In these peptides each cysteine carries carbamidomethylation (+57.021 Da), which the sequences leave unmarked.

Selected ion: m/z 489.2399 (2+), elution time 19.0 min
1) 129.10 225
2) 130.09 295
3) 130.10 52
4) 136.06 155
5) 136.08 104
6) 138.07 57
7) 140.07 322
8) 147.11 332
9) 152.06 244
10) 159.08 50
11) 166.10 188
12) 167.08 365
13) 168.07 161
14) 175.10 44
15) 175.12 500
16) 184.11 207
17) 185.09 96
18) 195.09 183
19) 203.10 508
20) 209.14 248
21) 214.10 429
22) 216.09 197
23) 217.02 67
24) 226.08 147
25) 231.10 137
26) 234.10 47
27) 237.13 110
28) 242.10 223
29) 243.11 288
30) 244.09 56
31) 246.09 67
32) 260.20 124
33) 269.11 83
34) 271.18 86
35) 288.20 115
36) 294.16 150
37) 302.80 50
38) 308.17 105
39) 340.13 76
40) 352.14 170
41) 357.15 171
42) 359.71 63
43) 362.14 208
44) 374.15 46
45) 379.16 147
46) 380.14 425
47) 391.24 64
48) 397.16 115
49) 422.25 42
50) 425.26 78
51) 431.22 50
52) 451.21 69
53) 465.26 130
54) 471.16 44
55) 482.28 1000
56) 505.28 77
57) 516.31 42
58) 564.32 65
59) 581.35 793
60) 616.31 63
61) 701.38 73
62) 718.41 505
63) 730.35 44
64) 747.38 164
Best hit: TENQNMIK
Confidence: 99%
Modifications: none; Formula: C39H68N12O15S; Theoretical neutral mass: 976.4648 Da; Error: +0.5 ppm; Backbone bonds with an ion: 5 of 7; Protein's organism: Proteus mirabilis; Observed mass: 976.465 Da
Peak annotations: 129.10: y1-H2O, 130.09: y1-NH3, 147.11: y1, 203.10: a2, 231.10: b2, 260.20: y2, 391.24: y3, 505.28: y4, 616.31: y5-NH3, 730.35: y6-NH3, 747.38: y6

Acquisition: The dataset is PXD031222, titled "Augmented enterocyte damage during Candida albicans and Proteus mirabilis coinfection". Species in the dataset: Candida albicans and Proteus mirabilis HI4320. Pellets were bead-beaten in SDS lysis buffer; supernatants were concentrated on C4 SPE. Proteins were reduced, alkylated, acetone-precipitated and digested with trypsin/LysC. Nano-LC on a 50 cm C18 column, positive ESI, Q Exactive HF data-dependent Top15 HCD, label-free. The protease here was trypsin. Instrument: Q Exactive HF.